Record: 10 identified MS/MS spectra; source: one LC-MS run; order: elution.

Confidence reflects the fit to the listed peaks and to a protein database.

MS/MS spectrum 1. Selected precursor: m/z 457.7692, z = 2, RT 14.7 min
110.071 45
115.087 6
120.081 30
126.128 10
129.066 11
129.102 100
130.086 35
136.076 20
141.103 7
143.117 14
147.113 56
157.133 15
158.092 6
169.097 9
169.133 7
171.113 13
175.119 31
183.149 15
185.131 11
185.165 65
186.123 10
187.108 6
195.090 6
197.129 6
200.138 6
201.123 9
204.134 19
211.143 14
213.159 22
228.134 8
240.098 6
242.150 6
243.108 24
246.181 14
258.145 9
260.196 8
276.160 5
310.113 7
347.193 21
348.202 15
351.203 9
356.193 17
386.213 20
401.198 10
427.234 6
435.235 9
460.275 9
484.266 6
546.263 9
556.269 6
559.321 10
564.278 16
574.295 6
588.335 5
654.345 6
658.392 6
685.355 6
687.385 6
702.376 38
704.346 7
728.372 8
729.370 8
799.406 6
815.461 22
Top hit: VLNQIAEK, probability 0.99
Elemental formula: C40H71N11O13
Mass error: +0.6 ppm
Backbone bonds with an ion: 6 of 7
Order not shown by the fragments: A6-E7
Peak labels: y1-18 at 129.102, y1-17 at 130.086, y1 at 147.113, a2 at 185.165, b2 at 213.159, y2-18 at 258.145, y3 at 347.193, internal LNQ at 356.193, y4 at 460.275, y5 at 588.335, y6-17 at 685.355, y6 at 702.376, y7 at 815.461
Probable second peptide in the scan: LAGGIDPNR, charge 2, m/z 456.75; its peaks: y1 at 175.119, b3 at 242.150, y3 at 386.213, y7 at 728.372, y8 at 799.406

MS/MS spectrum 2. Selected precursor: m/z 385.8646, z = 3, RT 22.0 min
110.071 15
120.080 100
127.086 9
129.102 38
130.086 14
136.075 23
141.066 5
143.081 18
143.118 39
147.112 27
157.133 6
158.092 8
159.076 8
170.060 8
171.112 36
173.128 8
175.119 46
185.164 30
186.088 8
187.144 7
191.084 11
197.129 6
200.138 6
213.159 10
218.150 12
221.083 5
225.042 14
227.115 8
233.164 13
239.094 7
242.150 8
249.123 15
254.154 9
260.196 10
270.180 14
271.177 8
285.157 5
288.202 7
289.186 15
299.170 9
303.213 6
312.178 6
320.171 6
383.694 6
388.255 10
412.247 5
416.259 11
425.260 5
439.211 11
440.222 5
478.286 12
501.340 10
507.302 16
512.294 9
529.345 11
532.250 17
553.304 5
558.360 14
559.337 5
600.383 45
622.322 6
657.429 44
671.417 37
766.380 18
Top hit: LFEGSDGFKR, probability 0.99
Elemental formula: C52H78N14O16
Mass error: -0.0 ppm
Backbone bonds with an ion: 5 of 9
Order not shown by the fragments: L1-E3, G4-S5, G7-F8
Peak labels: immonium F at 120.080, y1-17 at 158.092, y1 at 175.119, a2 at 233.164, y4^2 at 254.154, y2 at 303.213, y7^2 at 383.694, y8-18^2 at 439.211, y4 at 507.302, y5 at 622.322, y7 at 766.380

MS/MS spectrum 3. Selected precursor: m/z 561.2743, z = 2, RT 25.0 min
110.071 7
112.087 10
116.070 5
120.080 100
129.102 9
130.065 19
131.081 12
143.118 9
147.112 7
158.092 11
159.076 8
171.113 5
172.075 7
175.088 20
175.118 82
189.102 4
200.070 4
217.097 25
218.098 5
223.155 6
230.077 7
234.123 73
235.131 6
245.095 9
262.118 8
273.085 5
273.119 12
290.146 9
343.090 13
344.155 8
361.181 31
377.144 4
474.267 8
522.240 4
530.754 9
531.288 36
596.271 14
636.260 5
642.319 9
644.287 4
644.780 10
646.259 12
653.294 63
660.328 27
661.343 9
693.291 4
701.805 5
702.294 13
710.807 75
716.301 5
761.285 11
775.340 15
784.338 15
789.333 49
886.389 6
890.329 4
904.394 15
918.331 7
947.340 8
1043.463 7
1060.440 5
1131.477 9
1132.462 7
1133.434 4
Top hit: SAGNMAQLMAK, probability 0.90
Elemental formula: C45H80N14O15S2
Mass error: -2.5 ppm
Backbone bonds with an ion: 3 of 10
Order not shown by the fragments: S1-A2, G3-M9
Peak labels: y1-18 at 129.102, a2 at 131.081, y1 at 147.112, b2 at 159.076, b9-18 at 886.389, b9 at 904.394
Probable second peptide in the scan: NFDNMREDEGLADR, charge 3, m/z 561.25; its peaks: y1 at 175.118, b2 at 262.118, y2 at 290.146, y3 at 361.181, b3 at 377.144, y4 at 474.267, y5 at 531.288, y6 at 660.328

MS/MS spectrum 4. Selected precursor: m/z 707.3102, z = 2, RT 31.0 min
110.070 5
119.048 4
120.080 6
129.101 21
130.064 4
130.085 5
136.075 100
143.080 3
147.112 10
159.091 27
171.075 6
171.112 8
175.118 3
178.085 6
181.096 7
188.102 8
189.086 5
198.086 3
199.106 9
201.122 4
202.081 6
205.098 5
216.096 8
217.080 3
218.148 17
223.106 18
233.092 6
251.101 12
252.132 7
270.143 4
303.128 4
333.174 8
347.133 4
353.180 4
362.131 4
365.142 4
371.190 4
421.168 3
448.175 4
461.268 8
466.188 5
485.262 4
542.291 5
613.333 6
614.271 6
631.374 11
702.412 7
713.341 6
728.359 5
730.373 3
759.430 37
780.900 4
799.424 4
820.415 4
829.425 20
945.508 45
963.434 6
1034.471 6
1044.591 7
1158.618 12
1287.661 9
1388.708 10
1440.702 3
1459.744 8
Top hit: DTYADASEWEVK, probability 0.90
Elemental formula: C62H88N14O24
Mass error: -2.6 ppm
Backbone bonds with an ion: 4 of 11
Order not shown by the fragments: D1-T2, D5-V11
Peak labels: y1-18 at 129.101, y1-17 at 130.085, immonium Y at 136.075, y1 at 147.112, immonium W at 159.091, a2 at 189.086, b2 at 217.080, b3-18 at 362.131, y8 at 963.434, y9 at 1034.471

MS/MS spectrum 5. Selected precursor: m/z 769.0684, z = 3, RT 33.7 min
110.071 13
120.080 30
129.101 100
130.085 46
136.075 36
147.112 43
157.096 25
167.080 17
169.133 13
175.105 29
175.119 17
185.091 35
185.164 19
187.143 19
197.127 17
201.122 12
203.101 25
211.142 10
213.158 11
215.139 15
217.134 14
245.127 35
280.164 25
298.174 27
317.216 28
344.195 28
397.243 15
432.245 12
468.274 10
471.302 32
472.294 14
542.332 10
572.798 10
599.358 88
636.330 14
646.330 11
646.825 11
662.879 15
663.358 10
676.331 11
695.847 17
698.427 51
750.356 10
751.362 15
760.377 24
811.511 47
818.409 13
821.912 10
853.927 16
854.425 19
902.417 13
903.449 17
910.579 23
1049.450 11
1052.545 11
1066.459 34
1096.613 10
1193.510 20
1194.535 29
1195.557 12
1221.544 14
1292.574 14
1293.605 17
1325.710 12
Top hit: TTPSIVAYM(ox)DNGEVLVGAPAKR, probability 0.99
Elemental formula: C100H165N27O33S
Mass error: +2.2 ppm
Backbone bonds with an ion: 12 of 21
Order not shown by the fragments: P3-I5, Y8-M9, D10-E13, P19-K21
Peak labels: immonium Y at 136.075, a2 at 175.105, y1 at 175.119, b2-18 at 185.091, b2 at 203.101, internal PSI-18 at 280.164, internal PSI at 298.174, internal PSIV at 397.243, y4 at 471.302, y5 at 542.332, y6 at 599.358, y13^2 at 663.358, y7 at 698.427, y8 at 811.511, y15^2 at 818.409, y16^2 at 853.927, y16^2 13C at 854.425, y17^2 at 903.449, y9 at 910.579, y13 at 1325.710

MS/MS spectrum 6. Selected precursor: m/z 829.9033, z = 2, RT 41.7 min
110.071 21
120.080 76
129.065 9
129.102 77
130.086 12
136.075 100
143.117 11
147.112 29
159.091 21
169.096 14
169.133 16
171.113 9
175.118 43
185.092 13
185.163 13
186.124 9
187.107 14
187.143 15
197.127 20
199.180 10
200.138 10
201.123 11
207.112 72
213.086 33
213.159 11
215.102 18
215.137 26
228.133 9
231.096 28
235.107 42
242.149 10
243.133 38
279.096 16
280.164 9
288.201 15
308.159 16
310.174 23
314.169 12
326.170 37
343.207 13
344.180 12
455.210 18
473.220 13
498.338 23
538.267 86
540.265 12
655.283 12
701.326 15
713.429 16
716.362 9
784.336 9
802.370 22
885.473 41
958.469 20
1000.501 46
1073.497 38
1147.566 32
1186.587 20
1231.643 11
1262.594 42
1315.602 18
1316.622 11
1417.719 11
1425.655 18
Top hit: ETIEIDGVTYPMYK, probability 0.99
Elemental formula: C75H115N15O25S
Mass error: +0.7 ppm
Backbone bonds with an ion: 10 of 13
Order not shown by the fragments: E1-T2, G7-V8, P11-M12
Peak labels: y1-18 at 129.102, y1-17 at 130.086, immonium Y at 136.075, y1 at 147.112, b2-18 at 213.086, b2 at 231.096, y2 at 310.174, b3-18 at 326.170, b3 at 344.180, b4-18 at 455.210, b4 at 473.220, y4 at 538.267, b6 at 701.326, y6 at 802.370, b9 at 958.469, y9 at 1073.497, y10 at 1186.587, y11 at 1315.602

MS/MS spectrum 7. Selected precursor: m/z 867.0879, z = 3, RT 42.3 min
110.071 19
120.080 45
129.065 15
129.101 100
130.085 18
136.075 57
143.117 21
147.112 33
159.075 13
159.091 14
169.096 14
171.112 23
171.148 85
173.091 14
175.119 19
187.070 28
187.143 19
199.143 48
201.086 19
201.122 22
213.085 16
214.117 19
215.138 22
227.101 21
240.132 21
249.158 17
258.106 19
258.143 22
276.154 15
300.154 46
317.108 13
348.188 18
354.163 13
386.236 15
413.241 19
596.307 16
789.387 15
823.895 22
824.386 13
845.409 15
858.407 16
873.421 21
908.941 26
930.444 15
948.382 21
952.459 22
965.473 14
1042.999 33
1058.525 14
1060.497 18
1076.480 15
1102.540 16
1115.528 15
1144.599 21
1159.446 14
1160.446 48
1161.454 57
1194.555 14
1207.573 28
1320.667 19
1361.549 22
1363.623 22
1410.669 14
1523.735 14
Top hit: VVSDNPEATYDTLNKYGEDLVEK, probability 0.90
Elemental formula: C113H175N27O43
Mass error: +3.1 ppm
Backbone bonds with an ion: 7 of 22
Order not shown by the fragments: S3-N5, P6-Y10, D11-K15, G17-V21
Peak labels: y1-18 at 129.101, y1-17 at 130.085, immonium Y at 136.075, y1 at 147.112, a2 at 171.148, b2 at 199.143, y2-18 at 258.143, y2 at 276.154, internal SDN at 317.108, y7 at 789.387, b15^2 at 824.386, y8 at 952.459, y18^2 at 1042.999, b10 at 1076.480, y13 at 1523.735

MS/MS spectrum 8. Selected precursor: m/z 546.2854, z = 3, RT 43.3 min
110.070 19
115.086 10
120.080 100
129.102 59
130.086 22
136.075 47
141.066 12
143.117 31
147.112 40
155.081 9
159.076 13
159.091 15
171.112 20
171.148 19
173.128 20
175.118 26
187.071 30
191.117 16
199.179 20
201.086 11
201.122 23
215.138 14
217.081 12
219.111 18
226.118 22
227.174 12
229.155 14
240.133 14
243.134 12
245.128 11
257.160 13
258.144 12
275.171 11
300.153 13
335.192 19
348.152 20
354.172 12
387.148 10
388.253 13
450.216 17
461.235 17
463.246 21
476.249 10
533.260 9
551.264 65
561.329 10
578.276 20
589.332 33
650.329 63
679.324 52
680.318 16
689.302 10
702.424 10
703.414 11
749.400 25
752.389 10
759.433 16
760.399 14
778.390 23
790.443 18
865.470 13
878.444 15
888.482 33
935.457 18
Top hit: FAELLGEVVTDSTQK, probability 0.99
Elemental formula: C72H117N17O26
Mass error: -0.7 ppm
Backbone bonds with an ion: 10 of 14
Order not shown by the fragments: F1-A2, L5-E7, S12-T13
Peak labels: immonium F at 120.080, y1-18 at 129.102, y1-17 at 130.086, y1 at 147.112, a2 at 191.117, b2 at 219.111, y2-18 at 257.160, y2-17 at 258.144, y2 at 275.171, internal LGE at 300.153, b3 at 348.152, b4 at 461.235, y4 at 463.246, y5 at 578.276, y6 at 679.324, b7 at 760.399, y7 at 778.390

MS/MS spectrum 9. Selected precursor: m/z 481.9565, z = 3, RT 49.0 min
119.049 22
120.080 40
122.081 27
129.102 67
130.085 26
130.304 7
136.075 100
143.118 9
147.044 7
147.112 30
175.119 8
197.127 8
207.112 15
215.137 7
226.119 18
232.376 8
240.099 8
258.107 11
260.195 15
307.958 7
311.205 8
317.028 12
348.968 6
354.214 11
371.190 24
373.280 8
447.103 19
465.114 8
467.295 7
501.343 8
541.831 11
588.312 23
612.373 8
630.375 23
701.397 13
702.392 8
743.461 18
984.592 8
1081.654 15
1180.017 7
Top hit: YAKPGALLEQLLK, probability 0.99
Elemental formula: C68H114N16O18
Mass error: -1.4 ppm
Backbone bonds with an ion: 9 of 12
Order not shown by the fragments: Y1-K3, G5-A6
Peak labels: y1-18 at 129.102, y1-17 at 130.085, immonium Y at 136.075, y1 at 147.112, a2 at 207.112, internal PGA at 226.119, internal EQ-18 at 240.099, internal EQ at 258.107, y2 at 260.195, internal AKPG at 354.214, internal LEQ at 371.190, y3 at 373.280, y4 at 501.343, b6 at 588.312, y5-18 at 612.373, y5 at 630.375, b7 at 701.397, y6 at 743.461, y9 at 984.592, y10 at 1081.654

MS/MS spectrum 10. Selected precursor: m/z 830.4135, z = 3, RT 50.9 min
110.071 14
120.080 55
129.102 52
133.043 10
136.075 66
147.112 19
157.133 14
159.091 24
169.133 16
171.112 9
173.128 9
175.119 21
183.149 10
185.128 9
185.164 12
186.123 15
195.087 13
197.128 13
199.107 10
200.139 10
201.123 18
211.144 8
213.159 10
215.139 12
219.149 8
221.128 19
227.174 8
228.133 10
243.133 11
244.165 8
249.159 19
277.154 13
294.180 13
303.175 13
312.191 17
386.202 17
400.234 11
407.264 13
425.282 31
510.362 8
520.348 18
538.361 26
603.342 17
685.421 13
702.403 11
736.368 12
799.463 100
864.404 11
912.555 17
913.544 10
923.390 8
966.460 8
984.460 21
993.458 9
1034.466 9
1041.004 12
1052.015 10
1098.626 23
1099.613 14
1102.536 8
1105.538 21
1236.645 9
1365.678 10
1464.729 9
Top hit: GKAEPGDKTM(ox)C(cam)DVWVPVVESLR, probability 0.90
Elemental formula: C107H173N29O35S2
Mass error: +3.9 ppm
Backbone bonds with an ion: 7 of 21
Order not shown by the fragments: G1-K2, A3-E4, P5-V15, E19-L21
Peak labels: b3-18^2 at 120.080, immonium C(cam) at 133.043, immonium W at 159.091, y1 at 175.119, b2 at 186.123, b4 at 386.202, y7^2 at 400.234, y5 at 603.342, y6 at 702.403, y7 at 799.463, y16-18^2 at 966.460, b18-18^2 at 984.460, b18^2 at 993.458

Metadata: Sample conditions: organism: human gut metagenome; material: feces (ex vivo cultured gut microbiota). The proteins were cleaved with trypsin. Acquisition details: instrument Orbitrap Exploris 480, fragmentation HCD.